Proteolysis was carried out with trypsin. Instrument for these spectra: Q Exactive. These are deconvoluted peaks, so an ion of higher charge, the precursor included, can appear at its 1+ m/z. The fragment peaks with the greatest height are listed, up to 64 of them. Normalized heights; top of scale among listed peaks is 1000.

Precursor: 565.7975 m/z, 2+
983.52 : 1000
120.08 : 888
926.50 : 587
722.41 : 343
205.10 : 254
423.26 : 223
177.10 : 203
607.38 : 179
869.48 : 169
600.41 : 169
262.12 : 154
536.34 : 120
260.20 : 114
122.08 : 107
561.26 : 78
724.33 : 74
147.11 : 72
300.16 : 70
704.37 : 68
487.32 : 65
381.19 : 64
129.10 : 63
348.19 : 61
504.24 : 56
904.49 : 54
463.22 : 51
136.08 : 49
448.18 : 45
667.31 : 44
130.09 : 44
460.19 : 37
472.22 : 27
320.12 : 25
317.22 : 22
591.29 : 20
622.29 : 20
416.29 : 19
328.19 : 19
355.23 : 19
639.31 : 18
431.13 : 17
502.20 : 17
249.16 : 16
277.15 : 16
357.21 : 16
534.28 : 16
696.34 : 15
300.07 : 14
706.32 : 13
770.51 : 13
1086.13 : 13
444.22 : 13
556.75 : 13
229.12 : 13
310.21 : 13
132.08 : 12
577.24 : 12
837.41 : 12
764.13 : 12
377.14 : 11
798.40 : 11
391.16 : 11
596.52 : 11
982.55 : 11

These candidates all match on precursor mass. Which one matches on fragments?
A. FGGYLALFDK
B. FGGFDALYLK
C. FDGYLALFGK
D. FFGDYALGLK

It's B: FGGFDALYLK.

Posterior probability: 99%
Marked peaks: 120.08 [imm F]; 129.10 [y1-H2O]; 130.09 [y1-NH3]; 136.08 [imm Y]; 147.11 [y1]; 177.10 [a2]; 205.10 [b2]; 249.16 [int(LY-CO)]; 260.20 [y2]; 262.12 [b3]; 277.15 [int(LY)]; 300.16 [int(DAL)]; 320.12 [int(GFD)]; 348.19 [int(ALY)]; 377.14 [int(GGFD)]; 391.16 [int(GFDA)]; 423.26 [y3]; 463.22 [int(DALY)]; 536.34 [y4]; 577.24 [b6-H2O]; 607.38 [y5]; 722.41 [y6]; 869.48 [y7]; 926.50 [y8]; 983.52 [y9]